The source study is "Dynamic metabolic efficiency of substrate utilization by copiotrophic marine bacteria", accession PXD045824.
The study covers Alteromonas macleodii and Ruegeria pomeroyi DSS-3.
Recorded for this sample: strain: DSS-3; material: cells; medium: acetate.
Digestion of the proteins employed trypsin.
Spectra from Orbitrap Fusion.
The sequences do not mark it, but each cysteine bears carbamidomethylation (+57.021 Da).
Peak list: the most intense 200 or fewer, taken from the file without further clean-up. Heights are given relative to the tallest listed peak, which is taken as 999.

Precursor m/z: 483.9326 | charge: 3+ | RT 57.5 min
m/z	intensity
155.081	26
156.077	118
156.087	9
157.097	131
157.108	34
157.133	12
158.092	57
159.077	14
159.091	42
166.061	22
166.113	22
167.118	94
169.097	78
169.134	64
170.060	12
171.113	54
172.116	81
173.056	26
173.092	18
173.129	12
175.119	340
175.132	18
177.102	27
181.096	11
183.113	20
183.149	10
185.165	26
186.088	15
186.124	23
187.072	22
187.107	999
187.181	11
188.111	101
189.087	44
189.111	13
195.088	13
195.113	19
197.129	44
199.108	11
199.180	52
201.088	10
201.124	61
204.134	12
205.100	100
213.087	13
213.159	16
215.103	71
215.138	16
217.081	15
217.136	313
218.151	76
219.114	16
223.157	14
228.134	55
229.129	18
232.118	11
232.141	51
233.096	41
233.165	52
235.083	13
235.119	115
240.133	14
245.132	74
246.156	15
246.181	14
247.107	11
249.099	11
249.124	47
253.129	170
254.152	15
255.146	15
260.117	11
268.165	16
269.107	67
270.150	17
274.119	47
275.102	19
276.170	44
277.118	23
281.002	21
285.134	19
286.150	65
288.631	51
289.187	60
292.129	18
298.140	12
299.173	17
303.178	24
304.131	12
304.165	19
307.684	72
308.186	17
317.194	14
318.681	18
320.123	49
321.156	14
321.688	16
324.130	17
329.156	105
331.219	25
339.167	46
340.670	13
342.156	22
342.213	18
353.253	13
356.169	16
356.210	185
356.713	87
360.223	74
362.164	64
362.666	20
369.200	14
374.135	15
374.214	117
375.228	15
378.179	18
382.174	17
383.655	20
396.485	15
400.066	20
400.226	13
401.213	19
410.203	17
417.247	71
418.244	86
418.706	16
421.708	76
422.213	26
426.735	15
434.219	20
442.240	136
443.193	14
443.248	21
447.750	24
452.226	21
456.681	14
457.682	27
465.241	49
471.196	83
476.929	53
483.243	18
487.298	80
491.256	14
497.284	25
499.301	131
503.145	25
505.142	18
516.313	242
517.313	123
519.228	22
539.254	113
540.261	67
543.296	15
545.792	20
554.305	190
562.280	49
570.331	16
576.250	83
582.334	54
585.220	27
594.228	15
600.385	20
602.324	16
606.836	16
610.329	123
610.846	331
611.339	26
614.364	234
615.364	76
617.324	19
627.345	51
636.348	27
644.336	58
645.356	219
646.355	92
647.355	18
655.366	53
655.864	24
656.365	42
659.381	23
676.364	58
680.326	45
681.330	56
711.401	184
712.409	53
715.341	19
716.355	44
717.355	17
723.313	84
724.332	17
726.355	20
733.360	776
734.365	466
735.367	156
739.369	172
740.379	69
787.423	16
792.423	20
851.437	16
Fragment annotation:
156.077 → b3-H2O++
157.108 → y1-H2O
158.092 → y1-NH3
175.119 → y1
229.129 → y2-NH3
246.156 → y2
270.150 → b5++
298.140 → internal PAE
299.173 → y6-NH3++
307.684 → y6++
308.186 → y6++ iso1
317.194 → y3
329.156 → b3
356.210 → y7++
356.713 → y7++ iso1
400.226 → y4-H2O
401.213 → y4-NH3
410.203 → b8-NH3++
418.244 → y4
442.240 → b4
499.301 → y5-H2O
582.334 → a6
610.329 → b6
614.364 → y6
615.364 → y6 iso1
739.369 → b7
740.379 → b7 iso1
Sequences that fit:
  RGDLPAEPPVTAAR	confident, 99%
Modified residues: none
Elemental formula: C62H104N20O20
Precursor mass error: +1.6 ppm
Share of listed intensity explained: 19%
Taxon: Ruegeria pomeroyi
Neutral mass: 1448.776 Da
Order not shown by the fragments: R1-D3, P9-V10